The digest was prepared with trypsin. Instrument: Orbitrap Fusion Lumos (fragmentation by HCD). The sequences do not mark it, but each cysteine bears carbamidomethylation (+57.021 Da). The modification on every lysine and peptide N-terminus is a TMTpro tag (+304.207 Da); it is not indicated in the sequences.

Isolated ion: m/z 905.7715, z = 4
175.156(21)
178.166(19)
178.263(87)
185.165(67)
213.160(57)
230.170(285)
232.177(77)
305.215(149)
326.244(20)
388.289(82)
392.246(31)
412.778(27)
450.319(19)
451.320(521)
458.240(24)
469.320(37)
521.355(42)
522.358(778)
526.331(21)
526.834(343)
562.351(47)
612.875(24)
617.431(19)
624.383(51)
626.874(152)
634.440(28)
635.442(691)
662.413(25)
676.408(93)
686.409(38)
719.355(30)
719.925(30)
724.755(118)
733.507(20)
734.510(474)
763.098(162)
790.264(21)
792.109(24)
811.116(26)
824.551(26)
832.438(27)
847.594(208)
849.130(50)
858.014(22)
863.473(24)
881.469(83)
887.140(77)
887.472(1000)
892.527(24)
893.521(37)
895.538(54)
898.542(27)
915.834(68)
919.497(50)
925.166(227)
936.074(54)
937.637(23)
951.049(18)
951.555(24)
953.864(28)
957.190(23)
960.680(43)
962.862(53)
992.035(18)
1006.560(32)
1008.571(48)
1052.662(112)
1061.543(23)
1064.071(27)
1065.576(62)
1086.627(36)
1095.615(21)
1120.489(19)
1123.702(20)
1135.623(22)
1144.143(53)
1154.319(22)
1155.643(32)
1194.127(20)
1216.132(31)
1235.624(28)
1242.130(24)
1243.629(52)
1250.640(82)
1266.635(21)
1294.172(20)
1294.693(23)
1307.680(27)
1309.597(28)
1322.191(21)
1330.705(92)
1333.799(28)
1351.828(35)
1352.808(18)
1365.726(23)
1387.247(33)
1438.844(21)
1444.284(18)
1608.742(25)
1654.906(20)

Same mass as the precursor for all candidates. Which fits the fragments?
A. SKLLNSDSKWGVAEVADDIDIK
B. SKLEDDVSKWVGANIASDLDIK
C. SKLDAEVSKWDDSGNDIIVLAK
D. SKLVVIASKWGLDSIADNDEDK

C

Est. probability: 99%
Fragment annotation: b16+++ (887.472), y2 (522.358), y3 (635.442), y1 (451.320), y4 (734.510), b4++ (526.834), b17+++ (925.166), y5 (847.594), b12+++ (763.098), b6++ (626.874), whole tag (305.215), b11+++ (724.755), b4 (1052.662), b7++ (676.408), b16++ (1330.705), internal-IV-CO (185.165), internal-IV (213.160), b9++ (936.074), b12++ (1144.143), b18+++ (962.862), b9+++ (624.383), b15+++ (849.130), b5++ (562.351), y6 (960.680), b10+++ (686.409), b3++ (469.320), b11++ (1086.627), b17++ (1387.247), b1 (392.246), b8++ (719.925), y10 (1333.799), b2++ (412.778), b14+++ (811.116), b2 (824.551), b13+++ (792.109), b3 (937.637), b12-NH3++ (1135.623), b16-NH3++ (1322.191), b8 (1438.844), b5 (1123.702), internal-IIV (326.244), y3-H2O (617.431)